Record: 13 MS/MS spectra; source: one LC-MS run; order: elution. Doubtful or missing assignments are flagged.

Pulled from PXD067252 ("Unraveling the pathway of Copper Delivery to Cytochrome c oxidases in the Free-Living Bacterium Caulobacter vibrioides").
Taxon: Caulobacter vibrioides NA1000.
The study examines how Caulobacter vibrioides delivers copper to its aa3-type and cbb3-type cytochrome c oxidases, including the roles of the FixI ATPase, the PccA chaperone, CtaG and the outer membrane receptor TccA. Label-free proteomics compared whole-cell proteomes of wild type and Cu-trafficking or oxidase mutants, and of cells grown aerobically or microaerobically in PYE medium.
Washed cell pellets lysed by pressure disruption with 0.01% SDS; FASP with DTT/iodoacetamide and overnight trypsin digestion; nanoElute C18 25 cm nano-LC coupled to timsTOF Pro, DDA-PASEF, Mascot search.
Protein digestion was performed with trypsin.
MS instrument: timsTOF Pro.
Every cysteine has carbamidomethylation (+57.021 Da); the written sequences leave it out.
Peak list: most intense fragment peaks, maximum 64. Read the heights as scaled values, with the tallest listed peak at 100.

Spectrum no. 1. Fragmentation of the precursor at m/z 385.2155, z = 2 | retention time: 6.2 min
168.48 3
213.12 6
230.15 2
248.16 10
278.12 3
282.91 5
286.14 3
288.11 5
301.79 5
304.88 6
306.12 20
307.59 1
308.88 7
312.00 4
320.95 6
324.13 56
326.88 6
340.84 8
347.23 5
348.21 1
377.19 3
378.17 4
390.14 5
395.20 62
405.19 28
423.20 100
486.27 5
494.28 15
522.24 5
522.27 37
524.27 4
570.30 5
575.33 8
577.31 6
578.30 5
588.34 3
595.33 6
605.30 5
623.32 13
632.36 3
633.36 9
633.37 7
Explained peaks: 248.16 y2 +TK | 347.23 y3 +V | 632.36 y6 +GEV | 324.13 b3 +HGE | 423.20 b4 +V | 522.27 b5 +V | 623.32 b6 +T | 230.15 y2-H2O | 306.12 b3-H2O | 405.19 b4-H2O | 605.30 b6-H2O | 395.20 a4 | 286.14 int GEV
Possible sequences:
- HGEVVTK	near certain
Monoisotopic mass: 768.4130 Da | Error: +4.5 ppm | Bonds covered: 5 of 6 | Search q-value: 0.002 | Order not fixed by the main ion series: G2-E3

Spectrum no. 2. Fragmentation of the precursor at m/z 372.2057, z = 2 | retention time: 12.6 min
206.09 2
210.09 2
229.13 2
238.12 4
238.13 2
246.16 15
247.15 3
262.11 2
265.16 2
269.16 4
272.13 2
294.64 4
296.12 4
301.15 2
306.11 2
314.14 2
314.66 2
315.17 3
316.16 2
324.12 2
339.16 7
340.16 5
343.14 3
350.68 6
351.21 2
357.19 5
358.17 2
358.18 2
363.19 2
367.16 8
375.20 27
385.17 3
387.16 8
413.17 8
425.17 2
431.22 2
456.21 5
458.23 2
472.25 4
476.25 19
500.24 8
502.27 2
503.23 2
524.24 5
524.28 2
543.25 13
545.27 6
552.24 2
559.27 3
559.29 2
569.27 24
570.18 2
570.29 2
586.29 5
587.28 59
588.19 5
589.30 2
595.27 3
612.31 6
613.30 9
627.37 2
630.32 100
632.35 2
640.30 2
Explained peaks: 246.16 y2 +AR | 375.20 y3 +E | 476.25 y4 +T | 559.29 y5 +T(-h2o) | 630.32 y6 +A | 229.13 y2-NH3 | 357.19 y3-H2O | 358.17 y3-NH3 | 612.31 y6-H2O | 613.30 y6-NH3 | 351.21 b4-H2O | 385.17 int AT(-h2o)TE
Possible sequences:
- LAT(-h2o)TEAR	very likely
Monoisotopic mass: 742.3974 Da | Error: -0.7 ppm | Bonds covered: 5 of 6 | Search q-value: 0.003 | Order not fixed by the main ion series: A6-R7

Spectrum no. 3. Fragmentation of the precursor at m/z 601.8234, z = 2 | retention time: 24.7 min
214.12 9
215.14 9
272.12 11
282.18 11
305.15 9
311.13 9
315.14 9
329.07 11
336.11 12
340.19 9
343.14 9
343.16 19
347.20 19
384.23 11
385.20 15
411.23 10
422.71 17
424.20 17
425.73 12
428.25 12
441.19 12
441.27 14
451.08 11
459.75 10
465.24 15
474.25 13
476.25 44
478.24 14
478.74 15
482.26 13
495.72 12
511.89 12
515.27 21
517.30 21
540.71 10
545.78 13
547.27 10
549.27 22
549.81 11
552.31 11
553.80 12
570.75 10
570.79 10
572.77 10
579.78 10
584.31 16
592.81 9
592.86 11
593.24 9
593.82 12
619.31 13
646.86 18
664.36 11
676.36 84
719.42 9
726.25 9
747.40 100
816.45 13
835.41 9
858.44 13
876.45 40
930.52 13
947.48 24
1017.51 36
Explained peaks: 347.20 y3 +TAR | 476.25 y4 +Q(deam) | 676.36 y6 +SI | 747.40 y7 +A | 876.45 y8 +E | 947.48 y9 +A | 474.25 y9++ | 858.44 y8-H2O | 465.24 y9-H2O++ | 592.81 prec-H2O++ | 214.12 int AAA | 272.12 int AAE | 343.16 int AAAE
Possible sequences:
- LAAAEASIQ(deam)TAR	near certain
Monoisotopic mass: 1201.6303 Da | Error: +1.6 ppm | Bonds covered: 6 of 11 | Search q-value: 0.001 | Order not fixed by the main ion series: L1-A3, S7-I8, T10-R12

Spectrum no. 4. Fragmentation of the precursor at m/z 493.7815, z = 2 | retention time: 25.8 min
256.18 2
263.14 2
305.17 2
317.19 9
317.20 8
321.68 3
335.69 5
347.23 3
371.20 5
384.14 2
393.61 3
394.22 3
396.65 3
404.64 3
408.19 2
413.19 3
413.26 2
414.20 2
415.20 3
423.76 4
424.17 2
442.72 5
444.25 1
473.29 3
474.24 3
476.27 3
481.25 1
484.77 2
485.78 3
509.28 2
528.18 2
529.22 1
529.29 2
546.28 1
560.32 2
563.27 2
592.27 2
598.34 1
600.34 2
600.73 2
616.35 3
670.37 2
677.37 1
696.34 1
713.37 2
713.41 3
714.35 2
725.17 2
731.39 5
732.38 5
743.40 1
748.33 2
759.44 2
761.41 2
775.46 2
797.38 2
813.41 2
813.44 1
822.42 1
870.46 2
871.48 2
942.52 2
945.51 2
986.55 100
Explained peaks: 317.20 y3 +AAR | 616.35 y5 +WL | 731.39 y6 +D | 444.25 y7++ +R | 256.18 b2 +VR | 371.20 b3 +D | 670.37 b5 +WL | 335.69 b5++ | 413.26 y4-NH3 | 713.37 y6-H2O | 714.35 y6-NH3 | 870.46 y7-NH3 | 484.77 prec-H2O++ | 986.55 prec
Possible sequences:
- VRDWLAAR	very likely
Monoisotopic mass: 985.5457 Da | Error: +2.7 ppm | Bonds covered: 4 of 7 | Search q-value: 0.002 | Order not fixed by the main ion series: W4-L5, A6-R8

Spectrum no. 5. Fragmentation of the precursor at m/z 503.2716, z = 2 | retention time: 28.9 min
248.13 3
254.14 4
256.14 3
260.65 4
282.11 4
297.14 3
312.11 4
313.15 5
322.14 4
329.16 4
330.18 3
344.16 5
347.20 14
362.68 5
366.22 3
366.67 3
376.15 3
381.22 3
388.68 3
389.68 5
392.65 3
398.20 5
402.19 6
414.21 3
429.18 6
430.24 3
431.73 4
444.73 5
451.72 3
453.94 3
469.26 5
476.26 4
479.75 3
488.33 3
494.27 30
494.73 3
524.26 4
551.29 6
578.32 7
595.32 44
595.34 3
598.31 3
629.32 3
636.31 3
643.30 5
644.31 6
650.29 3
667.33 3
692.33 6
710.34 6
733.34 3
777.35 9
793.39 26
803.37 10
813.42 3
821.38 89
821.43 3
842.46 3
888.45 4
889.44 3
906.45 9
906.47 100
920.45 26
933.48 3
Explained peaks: 347.20 y3 +TAR | 494.27 y4 +F | 595.32 y5 +T | 710.34 y6 +D | 793.39 y7 +T(-h2o) | 906.47 y8 +L | 330.18 y3-NH3 | 476.26 y4-H2O | 692.33 y6-H2O | 388.68 y7-NH3++ | 888.45 y8-H2O | 889.44 y8-NH3 | 444.73 y8-H2O++ | 813.42 b8-H2O
Possible sequences:
- VLT(-h2o)DTFTAR	likely
- VLTD(-h2o)TFTAR	long shot

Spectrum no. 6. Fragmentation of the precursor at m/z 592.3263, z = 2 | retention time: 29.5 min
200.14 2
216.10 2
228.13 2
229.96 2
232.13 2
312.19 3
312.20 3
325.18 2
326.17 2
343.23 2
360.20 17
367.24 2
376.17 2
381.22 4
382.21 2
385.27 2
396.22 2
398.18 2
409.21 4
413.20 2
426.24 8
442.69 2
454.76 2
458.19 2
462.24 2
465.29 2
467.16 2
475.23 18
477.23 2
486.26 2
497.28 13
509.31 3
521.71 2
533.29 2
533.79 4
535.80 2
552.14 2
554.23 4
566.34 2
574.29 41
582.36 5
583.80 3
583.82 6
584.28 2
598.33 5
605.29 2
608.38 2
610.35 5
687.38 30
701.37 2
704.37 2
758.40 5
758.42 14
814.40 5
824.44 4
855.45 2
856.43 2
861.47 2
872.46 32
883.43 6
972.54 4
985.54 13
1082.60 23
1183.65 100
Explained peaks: 360.20 y4 | 475.23 y5 +N(deam) | 574.29 y6 +V | 687.38 y7 +I | 758.42 y8 +A | 872.46 y9 +N | 985.54 y10 +I | 1082.60 y11 +P | 312.20 b3 +TPI | 426.24 b4 +N | 497.28 b5 +A | 610.35 b6 +I | 824.44 b8 +VN(deam) | 458.19 y5-NH3 | 855.45 y9-NH3 | 533.29 y11-NH3++ | 409.21 b4-NH3 | 582.36 a6 | 583.82 prec-NH3++ | 1183.65 prec | 200.14 int IN-CO | 228.13 int IN | 396.22 int PINA | 509.31 int PINAI | 608.38 int PINAIV
Possible sequences:
- TPINAIVN(deam)GAGR	near certain
Monoisotopic mass: 1182.6357 Da | Error: +2.0 ppm | Bonds covered: 8 of 11 | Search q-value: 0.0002 | Order not fixed by the main ion series: G9-R12

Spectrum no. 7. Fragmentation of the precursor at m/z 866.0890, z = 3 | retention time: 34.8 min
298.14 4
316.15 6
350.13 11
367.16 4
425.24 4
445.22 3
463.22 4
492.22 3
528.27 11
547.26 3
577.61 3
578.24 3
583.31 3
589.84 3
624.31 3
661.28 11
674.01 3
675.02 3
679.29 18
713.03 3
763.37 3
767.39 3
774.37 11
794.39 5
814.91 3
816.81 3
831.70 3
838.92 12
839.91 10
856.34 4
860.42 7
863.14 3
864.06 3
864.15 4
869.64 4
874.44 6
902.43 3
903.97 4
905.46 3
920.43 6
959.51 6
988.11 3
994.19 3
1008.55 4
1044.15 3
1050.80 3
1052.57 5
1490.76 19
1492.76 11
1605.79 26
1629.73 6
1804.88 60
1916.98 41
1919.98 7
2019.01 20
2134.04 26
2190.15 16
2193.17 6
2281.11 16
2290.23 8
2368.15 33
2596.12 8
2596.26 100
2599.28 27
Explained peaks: 528.27 y8++ | 1490.76 y13 | 1605.79 y14 +N(deam) | 838.92 y15++ +A | 874.44 y16++ +A | 1804.88 y17 +G | 2019.01 y19 +TI | 2134.04 y20 +D | 2281.11 y21 +F | 2368.15 y22 +S | 316.15 b3 +DLS | 463.22 b4 +F | 578.24 b5 +D | 679.29 b6 +T | 920.43 b9 +IGA | 794.39 y14-H2O++ | 298.14 b3-H2O | 445.22 b4-H2O | 661.28 b6-H2O | 774.37 b7-H2O | 902.43 b9-H2O | 860.42 prec-NH3+++ | 2596.26 prec
Possible sequences:
- DLSFDTIGAAN(deam)GHGALPHYRPTER	very likely
Monoisotopic mass: 2595.2466 Da | Error: -0.6 ppm | Bonds covered: 11 of 23 | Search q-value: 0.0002 | Order not fixed by the main ion series: D1-L2, G12-L16, P17-R24

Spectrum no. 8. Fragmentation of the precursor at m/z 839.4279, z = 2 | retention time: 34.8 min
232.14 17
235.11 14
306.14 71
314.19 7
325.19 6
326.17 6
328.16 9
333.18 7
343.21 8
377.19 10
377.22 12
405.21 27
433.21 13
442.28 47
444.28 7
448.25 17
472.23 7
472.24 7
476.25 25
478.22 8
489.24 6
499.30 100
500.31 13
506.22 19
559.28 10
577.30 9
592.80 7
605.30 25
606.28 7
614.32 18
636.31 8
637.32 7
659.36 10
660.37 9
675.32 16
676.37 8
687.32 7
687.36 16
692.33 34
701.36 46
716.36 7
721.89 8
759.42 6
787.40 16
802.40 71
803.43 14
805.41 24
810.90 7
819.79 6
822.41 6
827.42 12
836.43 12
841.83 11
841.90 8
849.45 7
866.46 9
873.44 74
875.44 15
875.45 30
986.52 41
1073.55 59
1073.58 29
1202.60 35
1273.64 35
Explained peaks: 232.14 y2 +GR | 442.28 y4 +PI | 499.30 y5 +G | 614.32 y6 +N(deam) | 701.36 y7 +S | 802.40 y8 +T | 873.44 y9 +A | 986.52 y10 +L | 1073.55 y11 +S | 1202.60 y12 +E | 1273.64 y13 +A | 637.32 y13++ | 235.11 b2 +AY | 306.14 b3 +A | 405.21 b4 +V | 476.25 b5 +A | 605.30 b6 +E | 692.33 b7 +S | 805.41 b8 +L | 592.80 y12-H2O++ | 787.40 b8-H2O | 377.22 a4 | 448.25 a5
Possible sequences:
- AYAVAESLATSN(deam)GPIGR	near certain
Monoisotopic mass: 1676.8370 Da | Error: +2.6 ppm | Bonds covered: 13 of 16 | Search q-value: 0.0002 | Order not fixed by the main ion series: A1-Y2, P14-I15, G16-R17

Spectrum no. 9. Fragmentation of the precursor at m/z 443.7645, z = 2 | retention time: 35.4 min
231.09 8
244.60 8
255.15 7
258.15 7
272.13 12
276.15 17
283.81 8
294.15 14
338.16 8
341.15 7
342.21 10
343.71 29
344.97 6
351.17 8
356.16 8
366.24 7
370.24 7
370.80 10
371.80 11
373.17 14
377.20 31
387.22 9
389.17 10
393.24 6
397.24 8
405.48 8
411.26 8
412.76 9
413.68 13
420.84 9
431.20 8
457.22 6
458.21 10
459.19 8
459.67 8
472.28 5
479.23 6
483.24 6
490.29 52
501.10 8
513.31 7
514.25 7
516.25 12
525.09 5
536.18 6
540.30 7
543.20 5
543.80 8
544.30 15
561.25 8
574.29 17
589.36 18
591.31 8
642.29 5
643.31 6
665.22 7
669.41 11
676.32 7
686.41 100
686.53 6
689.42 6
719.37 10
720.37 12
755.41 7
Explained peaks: 276.15 y2 +EK | 377.20 y3 +T | 490.29 y4 +I | 589.36 y5 +V | 686.41 y6 +P | 343.71 y6++ | 387.22 y7++ +S | 397.24 b4 | 258.15 y2-H2O | 472.28 y4-H2O | 411.26 int PVIT | 540.30 int PVITE
Possible sequences:
- LSPVITEK	near certain
Monoisotopic mass: 885.5171 Da | Error: -3.0 ppm | Bonds covered: 6 of 7 | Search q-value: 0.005 | Order not fixed by the main ion series: E7-K8

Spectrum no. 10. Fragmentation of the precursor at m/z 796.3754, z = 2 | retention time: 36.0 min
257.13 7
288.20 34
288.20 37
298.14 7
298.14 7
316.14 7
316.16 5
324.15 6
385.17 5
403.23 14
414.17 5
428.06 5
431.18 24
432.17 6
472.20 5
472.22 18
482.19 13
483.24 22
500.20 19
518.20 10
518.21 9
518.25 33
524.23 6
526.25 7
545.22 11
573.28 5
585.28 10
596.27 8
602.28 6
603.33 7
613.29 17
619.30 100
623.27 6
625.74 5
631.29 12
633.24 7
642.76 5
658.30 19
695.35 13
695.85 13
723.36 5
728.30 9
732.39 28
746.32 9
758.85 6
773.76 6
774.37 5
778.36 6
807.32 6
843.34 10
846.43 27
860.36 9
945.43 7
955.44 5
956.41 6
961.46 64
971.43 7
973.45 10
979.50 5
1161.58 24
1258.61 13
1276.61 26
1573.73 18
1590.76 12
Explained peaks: 288.20 y2 +LR | 403.23 y3 +D | 518.25 y4 +N(deam) | 619.30 y5 +T | 732.39 y6 +I | 846.43 y7 +N | 961.46 y8 +D | 1161.58 y10 +SL | 1276.61 y11 +D | 695.35 y12++ +I | 431.18 b4 | 518.21 b5 +S | 631.29 b6 +L | 746.32 b7 +D | 860.36 b8 +N | 973.45 b9 +I | 602.28 y5-NH3 | 1258.61 y11-H2O | 298.14 b3-H2O | 500.20 b5-H2O | 613.29 b6-H2O | 728.30 b7-H2O | 843.34 b8-NH3 | 955.44 b9-H2O | 956.41 b9-NH3 | 695.85 y12++ isotope
Possible sequences:
- SDIDSLDNITN(deam)DLR	near certain
Monoisotopic mass: 1590.7373 Da | Error: -0.7 ppm | Bonds covered: 11 of 13 | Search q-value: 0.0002 | Order not fixed by the main ion series: S1-D2, L13-R14

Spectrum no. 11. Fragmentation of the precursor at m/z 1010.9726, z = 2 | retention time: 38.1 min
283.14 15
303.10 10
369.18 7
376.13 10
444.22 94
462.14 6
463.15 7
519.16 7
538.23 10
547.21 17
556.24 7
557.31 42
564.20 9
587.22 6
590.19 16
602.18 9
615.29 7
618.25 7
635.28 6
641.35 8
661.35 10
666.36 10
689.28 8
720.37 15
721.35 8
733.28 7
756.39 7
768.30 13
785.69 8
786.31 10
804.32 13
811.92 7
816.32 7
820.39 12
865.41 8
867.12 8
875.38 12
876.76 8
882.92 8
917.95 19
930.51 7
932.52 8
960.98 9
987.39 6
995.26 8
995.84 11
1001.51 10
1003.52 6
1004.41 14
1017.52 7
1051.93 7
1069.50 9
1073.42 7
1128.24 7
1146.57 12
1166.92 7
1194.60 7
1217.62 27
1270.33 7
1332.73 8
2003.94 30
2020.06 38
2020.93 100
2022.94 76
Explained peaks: 444.22 y4 | 557.31 y5 +L | 720.37 y6 +Y | 930.51 y8 +PI | 1017.52 y9 +S | 1146.57 y10 +E | 1217.62 y11 +A | 917.95 y17++ | 590.19 b6 | 804.32 b8 +TL | 875.38 b9 +A | 1004.41 b10 +E | 786.31 b8-H2O | 987.39 b10-NH3 | 1073.42 b11-H2O | 2020.93 prec
Possible sequences:
- ADAN(deam)GCTLAESPIYLPDGR	very likely
Monoisotopic mass: 2019.9208 Da | Error: +4.9 ppm | Bonds covered: 9 of 18 | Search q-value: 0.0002 | Order not fixed by the main ion series: A1-D2, A3-C6, T7-L8, P12-I13, P16-R19

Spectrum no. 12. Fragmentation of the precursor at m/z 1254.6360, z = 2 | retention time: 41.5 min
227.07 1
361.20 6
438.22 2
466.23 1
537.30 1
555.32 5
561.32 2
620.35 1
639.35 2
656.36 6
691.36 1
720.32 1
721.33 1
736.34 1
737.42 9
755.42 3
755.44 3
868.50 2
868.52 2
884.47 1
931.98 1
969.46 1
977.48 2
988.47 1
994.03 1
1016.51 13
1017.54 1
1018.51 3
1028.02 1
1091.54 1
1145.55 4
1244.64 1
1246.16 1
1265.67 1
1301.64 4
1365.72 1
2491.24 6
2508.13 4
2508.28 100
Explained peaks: 361.20 y2 +WR | 561.32 y4 +TV | 1016.51 y8 | 1145.55 y9 +E | 1244.64 y10 +V | 1301.64 y11 +G | 977.48 y18++ | 555.32 b6 | 656.36 b7 +T | 755.42 b8 +V | 868.52 b9 +L | 1018.51 y19-NH3++ | 537.30 b6-H2O | 737.42 b8-H2O | 2508.28 prec
Possible sequences:
- VLDGAVTVLD(-h2o)GNAGVEPQTETVWR	long shot

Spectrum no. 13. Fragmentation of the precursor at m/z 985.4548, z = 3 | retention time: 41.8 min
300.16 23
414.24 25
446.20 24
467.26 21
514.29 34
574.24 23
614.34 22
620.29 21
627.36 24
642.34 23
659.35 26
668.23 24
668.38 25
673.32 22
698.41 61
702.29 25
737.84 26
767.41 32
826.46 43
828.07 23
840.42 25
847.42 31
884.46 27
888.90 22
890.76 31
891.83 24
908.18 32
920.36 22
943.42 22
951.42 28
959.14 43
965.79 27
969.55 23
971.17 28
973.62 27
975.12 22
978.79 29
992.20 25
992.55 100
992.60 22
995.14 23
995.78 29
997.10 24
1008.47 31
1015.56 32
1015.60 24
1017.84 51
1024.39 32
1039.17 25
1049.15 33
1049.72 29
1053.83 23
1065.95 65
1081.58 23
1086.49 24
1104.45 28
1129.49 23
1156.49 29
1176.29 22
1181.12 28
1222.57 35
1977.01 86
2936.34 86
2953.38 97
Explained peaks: 847.42 y8 | 300.16 b3 +GEL | 514.29 b5 +LT | 627.36 b6 +I | 698.41 b7 +A | 826.46 b8 +Q
Possible sequences:
- GELLTIAQAAGMNEAQFN(deam)SCLSDENAAK	long shot
- GELLTIAQAAGMN(deam)EAQFNSCLSDENAAK	long shot
- GELLTIAQAAGMNEAQ(deam)FNSCLSDENAAK	long shot